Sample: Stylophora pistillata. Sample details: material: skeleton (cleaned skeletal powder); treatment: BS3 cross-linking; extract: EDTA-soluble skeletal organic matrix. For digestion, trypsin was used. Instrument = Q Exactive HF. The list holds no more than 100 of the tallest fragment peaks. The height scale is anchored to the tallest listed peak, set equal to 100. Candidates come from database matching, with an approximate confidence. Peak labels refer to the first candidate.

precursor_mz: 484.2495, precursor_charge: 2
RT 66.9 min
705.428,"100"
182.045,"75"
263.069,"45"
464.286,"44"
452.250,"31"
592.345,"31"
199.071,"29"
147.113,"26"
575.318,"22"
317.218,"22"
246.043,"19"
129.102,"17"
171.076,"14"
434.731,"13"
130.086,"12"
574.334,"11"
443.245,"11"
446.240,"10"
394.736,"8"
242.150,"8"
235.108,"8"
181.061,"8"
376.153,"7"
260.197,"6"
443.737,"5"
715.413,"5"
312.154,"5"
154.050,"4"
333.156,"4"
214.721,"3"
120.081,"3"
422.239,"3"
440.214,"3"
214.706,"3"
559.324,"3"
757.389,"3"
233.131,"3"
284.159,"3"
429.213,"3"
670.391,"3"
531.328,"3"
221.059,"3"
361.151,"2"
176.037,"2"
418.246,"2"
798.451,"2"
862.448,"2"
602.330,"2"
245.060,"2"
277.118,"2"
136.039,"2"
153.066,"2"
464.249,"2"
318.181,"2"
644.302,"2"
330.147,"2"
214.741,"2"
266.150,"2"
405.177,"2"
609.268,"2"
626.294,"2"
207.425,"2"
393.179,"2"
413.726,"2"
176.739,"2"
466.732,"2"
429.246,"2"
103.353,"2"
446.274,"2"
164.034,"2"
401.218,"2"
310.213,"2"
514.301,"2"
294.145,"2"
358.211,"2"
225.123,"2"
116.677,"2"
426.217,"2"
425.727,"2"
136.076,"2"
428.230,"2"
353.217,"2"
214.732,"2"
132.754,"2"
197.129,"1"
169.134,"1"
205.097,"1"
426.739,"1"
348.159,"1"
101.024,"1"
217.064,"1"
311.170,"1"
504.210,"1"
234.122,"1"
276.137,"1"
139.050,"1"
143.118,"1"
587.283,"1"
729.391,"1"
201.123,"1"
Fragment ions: 147.113 y1 +K | 260.197 y2 +L | 317.218 y3 +G | 464.286 y4 +F | 592.345 y5 +Q | 705.428 y6 +L | 353.217 y6++ | 426.739 y7++ +M[+15.9949] | 263.069 b2 +N[+0.9840]M[+15.9949] | 376.153 b3 +L | 504.210 b4 +Q | 129.102 y1-H2O | 130.086 y1-NH3 | 446.274 y4-H2O | 575.318 y5-NH3 | 394.736 y7-CH4SO++ | 199.071 b2-CH4SO | 245.060 b2-H2O | 246.043 b2-NH3 | 312.154 b3-CH4SO | 440.214 b4-CH4SO | 587.283 b5-CH4SO | 644.302 b6-CH4SO | 757.389 b7-CH4SO | 348.159 a3 | 452.250 precursor-CH4SO++ | 205.097 internal FG | 242.150 internal LQ | 318.181 internal FGL | 333.156 internal QFG | 446.240 internal LQFG | 120.081 imm(F)
Candidate: N[+0.9840]M[+15.9949]LQFGLK, probability 99%
Molecular formula: C43H70N10O13S; Precursor mass error: -0.0 ppm; Matched intensity: 63%; Backbone bonds with an ion: 7 of 7; Precursor neutral mass: 966.484 Da; Residues whose order the peaks leave open: none